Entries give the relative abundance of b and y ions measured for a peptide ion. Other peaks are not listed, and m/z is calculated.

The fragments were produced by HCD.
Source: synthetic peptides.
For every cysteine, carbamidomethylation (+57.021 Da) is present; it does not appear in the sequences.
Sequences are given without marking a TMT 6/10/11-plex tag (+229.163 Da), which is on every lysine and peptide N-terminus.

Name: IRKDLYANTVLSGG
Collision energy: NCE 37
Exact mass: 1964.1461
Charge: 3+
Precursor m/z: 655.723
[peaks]
133.061  21 y2
220.093  29 y3
333.177  4 y4
343.254  2 b1
428.810  1 b3(2+)
486.324  31 b4(2+)
542.866  6 b5(2+)
624.397  10 b6(2+)
659.916  13 b7(2+)
716.937  78 b8(2+)
767.461  100 b9(2+)
816.995  39 b10(2+)
873.538  9 b11(2+)

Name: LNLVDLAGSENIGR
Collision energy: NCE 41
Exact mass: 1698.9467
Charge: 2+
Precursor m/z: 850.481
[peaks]
175.119  36 y1
232.140  13 y2
343.254  46 b1
345.224  11 y3
457.297  80 b2
459.267  33 y4
570.381  48 b3
588.310  5 y5
669.450  21 b4
675.342  6 y6
732.363  15 y7
784.477  94 b5
803.401  19 y8
897.561  23 b6
916.485  100 y9
968.598  13 b7
1025.619  8 b8
1031.512  24 y10
1112.651  4 b9
1130.580  19 y11
1241.694  3 b10
1243.664  10 y12
1355.737  4 b11
1357.707  19 y13

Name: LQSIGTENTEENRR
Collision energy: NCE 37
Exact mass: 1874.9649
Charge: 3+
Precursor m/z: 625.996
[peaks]
166.114  4 y2(2+)
175.119  60 y1
223.135  49 y3(2+)
287.656  28 y4(2+)
331.220  3 y2
343.254  34 b1
352.178  5 y5(2+)
402.702  11 y6(2+)
445.263  9 y3
459.723  48 y7(2+)
471.313  46 b2
524.244  6 y8(2+)
558.345  100 b3
574.306  9 y4
574.768  6 y9(2+)
603.279  15 y10(2+)
659.821  8 y11(2+)
671.429  38 b4
703.348  22 y5
728.450  45 b5
767.366  24 y13(2+)
804.396  5 y6
829.498  20 b6
851.434  23 b13(2+)
918.439  6 y7
958.541  19 b7
1047.481  2 y8
1072.584  5 b8
1148.529  1 y9
1173.631  1 b9
1205.551  4 y10
1302.674  4 b10
1405.667  2 y12
1431.716  2 b11
1545.759  2 b12

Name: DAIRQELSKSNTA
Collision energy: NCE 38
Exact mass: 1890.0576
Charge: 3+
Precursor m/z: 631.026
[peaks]
191.103  19 y2
343.213  46 b4(2+)
345.197  100 b1
407.243  8 b5(2+)
416.234  88 b2
471.764  35 b6(2+)
528.306  12 b7(2+)
529.318  65 b3
571.822  4 b8(2+)
685.419  12 b4
738.423  8 y11(2+)
749.435  12 y5
773.941  42 y12(2+)
836.468  27 y6
942.521  8 b6
949.552  12 y7
1078.594  4 y8
1142.637  8 b8
1206.653  4 y9

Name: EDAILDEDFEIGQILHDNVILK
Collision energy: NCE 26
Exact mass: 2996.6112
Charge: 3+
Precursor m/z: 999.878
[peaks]
376.276  88 y1
474.240  48 b2
489.360  64 y2
534.324  100 y7(2+)
590.866  39 y8(2+)
602.444  48 y3
647.408  33 y9(2+)
658.361  45 b4
701.512  30 y4
739.948  45 y11(2+)
815.555  42 y5
930.582  79 y6
934.546  33 y14(2+)
1034.525  94 b16(2+)
1056.581  42 y16(2+)
1067.641  94 y7
1092.039  64 b17(2+)
1130.542  45 b8
1180.725  45 y8
1255.137  52 b20(2+)

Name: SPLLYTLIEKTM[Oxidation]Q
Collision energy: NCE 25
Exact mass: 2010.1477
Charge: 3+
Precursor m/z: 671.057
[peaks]
147.076  15 y1
294.112  31 y2
317.202  2 b1
376.712  3 y4(2+)
395.159  40 y3
441.234  8 y5(2+)
497.776  20 y6(2+)
527.339  7 b3
554.318  8 y7(2+)
604.842  4 y8(2+)
640.423  33 b4
686.373  1 y9(2+)
752.417  35 y4
803.486  22 b5
809.005  100 b10(2+)
859.529  50 b11(2+)
881.460  69 y5
904.534  27 b6
933.047  23 b12(2+)
994.544  34 y6
1017.618  25 b7
1107.628  7 y7
1130.702  5 b8
1208.676  4 y8
1259.745  2 b9

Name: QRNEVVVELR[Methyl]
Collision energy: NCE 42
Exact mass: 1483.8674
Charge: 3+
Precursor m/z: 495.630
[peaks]
189.135  100 y1
257.669  19 b2(2+)
302.219  57 y2
314.690  11 b3(2+)
358.229  21 b1
379.211  62 b4(2+)
428.746  35 b5(2+)
431.261  24 y3
478.280  55 b6(2+)
514.330  6 b2
527.814  28 b7(2+)
530.330  50 y4
564.330  3 y9(2+)
592.335  25 b8(2+)
628.373  6 b3
629.398  51 y5
648.877  2 b9(2+)
728.466  18 y6
757.415  7 b4
856.484  9 b5
857.509  11 y7
955.552  10 b6
971.552  9 y8
1054.621  3 b7
1183.663  2 b8